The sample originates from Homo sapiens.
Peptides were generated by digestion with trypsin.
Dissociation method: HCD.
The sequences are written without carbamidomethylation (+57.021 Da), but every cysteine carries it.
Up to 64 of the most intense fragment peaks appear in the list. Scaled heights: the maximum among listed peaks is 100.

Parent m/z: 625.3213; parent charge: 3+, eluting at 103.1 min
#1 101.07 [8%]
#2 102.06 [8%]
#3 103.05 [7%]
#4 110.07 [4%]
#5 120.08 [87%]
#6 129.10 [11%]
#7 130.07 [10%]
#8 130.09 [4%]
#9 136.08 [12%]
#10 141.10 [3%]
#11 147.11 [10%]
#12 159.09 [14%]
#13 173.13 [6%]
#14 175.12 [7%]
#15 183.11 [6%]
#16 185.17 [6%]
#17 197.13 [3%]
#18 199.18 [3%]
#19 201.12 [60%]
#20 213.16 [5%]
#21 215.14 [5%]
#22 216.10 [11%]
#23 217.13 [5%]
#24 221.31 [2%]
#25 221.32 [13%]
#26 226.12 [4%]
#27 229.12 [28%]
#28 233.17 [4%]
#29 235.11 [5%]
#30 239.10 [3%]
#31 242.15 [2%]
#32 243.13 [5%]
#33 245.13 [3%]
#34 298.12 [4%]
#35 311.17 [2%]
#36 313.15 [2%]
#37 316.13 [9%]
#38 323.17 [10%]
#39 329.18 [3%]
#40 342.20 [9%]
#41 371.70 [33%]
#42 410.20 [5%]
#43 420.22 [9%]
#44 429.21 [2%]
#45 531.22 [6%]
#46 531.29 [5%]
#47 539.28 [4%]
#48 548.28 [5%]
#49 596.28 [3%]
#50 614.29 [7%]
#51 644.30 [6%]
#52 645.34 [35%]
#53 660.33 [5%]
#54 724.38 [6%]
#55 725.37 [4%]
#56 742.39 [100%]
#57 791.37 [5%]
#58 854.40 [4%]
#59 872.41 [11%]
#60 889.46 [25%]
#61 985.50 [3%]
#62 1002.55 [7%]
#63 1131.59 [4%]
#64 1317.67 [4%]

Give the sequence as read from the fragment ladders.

Since the precursor at m/z 625.3213 has charge 3+, its neutral mass is 1872.942 Da.

Reading the y ions from the C-terminus, with water plus a proton (19.018) as the start:
y1 147.11: +128.09 = K
y3 420.22: +273.11 = a gap that could be C(+57.02) + L/I, or S + W
y4 548.28: +128.06 = Q
y5 645.34: +97.06 = P
y6 742.39: +97.05 = P
y7 889.46: +147.07 = F
y8 1002.55: +113.09 = L/I
y9 1131.59: +129.04 = E
y10 1317.67: +186.08 = W
Delta mass, final y ion to intact peptide (MH+): 556.28 = a gap of unknown composition

Reading the b ions from the N-terminus, with a proton (1.007) as the start:
b2 229.12: +228.11 = a gap that could be D + L/I, or E + V, or M + P
b3 342.20: +113.08 = L/I
b(n) 872.41: +530.21 = a gap of unknown composition
b(n) 985.50: +113.09 = L/I

From b 342.20, y 1317.67 and the neutral mass: 215.09 = a gap that could be N + T, or Q + S

The steps fix [228.11 Da]L[215.09 Da]WELFPPQ[273.11 Da]K, where a mass stands for residues that they leave open. L is written for L/I.

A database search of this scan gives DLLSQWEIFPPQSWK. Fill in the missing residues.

228.11: DL, 228.111 by calculation
215.09: SQ, 215.091 by calculation
273.11: SW, 273.111 by calculation
The peptide's calculated mass is 1872.941 Da.

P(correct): 0.99
Identified fragments: 147.11 (y1); 420.22 (y3); 548.28 (y4); 645.34 (y5); 323.17 (y5++); 742.39 (y6); 371.70 (y6++); 889.46 (y7); 1002.55 (y8); 1131.59 (y9); 1317.67 (y10); 229.12 (b2); 342.20 (b3); 872.41 (b7); 985.50 (b8); 129.10 (y1-H2O); 130.09 (y1-NH3); 724.38 (y6-H2O); 539.28 (b5-H2O); 725.37 (b6-H2O); 854.40 (b7-H2O); 201.12 (a2); 215.14 (int. EI-CO); 216.10 (int. SQ); 217.13 (int. FP-CO); 226.12 (int. PQ); 243.13 (int. EI); 245.13 (int. FP); 298.12 (int. WE-H2O); 311.17 (int. LSQ-H2O); 313.15 (int. PQS); 316.13 (int. WE); 329.18 (int. LSQ); 410.20 (int. PPQS); 429.21 (int. WEI); 531.22 (int. SQWE); 596.28 (int. PPQSW); 101.07 (imm Q); 102.06 (imm E); 120.08 (imm F); 159.09 (imm W)